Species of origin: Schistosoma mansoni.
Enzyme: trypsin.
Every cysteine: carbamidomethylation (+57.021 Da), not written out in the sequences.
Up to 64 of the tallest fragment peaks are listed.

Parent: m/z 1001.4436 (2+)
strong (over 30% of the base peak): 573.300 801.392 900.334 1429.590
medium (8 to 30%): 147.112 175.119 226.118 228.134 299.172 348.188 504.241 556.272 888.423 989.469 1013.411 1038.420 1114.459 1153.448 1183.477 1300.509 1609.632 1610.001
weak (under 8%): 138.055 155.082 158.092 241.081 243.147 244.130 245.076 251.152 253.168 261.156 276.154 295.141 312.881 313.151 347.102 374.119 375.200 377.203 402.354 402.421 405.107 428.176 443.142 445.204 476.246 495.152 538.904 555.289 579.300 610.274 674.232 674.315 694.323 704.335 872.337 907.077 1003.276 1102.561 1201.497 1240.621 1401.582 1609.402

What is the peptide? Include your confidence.
* [Acetyl]-SEDSSSGAHLTSPMPGASNK (99%)

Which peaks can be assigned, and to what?
147.112	y1
261.156	y2
348.188	y3
476.246	y5
573.300	y6
704.335	y7
801.392	y8
888.423	y9
989.469	y10
1102.561	y11
374.119	b3
900.334	b9
1013.411	b10
1114.459	b11
1201.497	b12
1429.590	b14
243.147	y2-H2O
244.130	y2-NH3
555.289	y6-H2O
556.272	y6-NH3
241.081	b2-H2O
443.142	b4-H2O
674.232	b7-H2O
1183.477	b12-H2O
872.337	a9
155.082	int. PG
226.118	int. PGA
245.076	int. ED
251.152	int. HL
313.151	int. PGAS

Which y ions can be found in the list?
y1, y2, y3, y5, y6, y7, y8, y9, y10 and y11.

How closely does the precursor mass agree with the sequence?
-0.9 ppm, based on a calculated m/z of 1001.4446.

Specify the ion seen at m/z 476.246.
The peak at m/z 476.246 comes from y5, that is, the last 5 residues (GASNK), charge 1+.

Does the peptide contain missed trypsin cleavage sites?
No, none.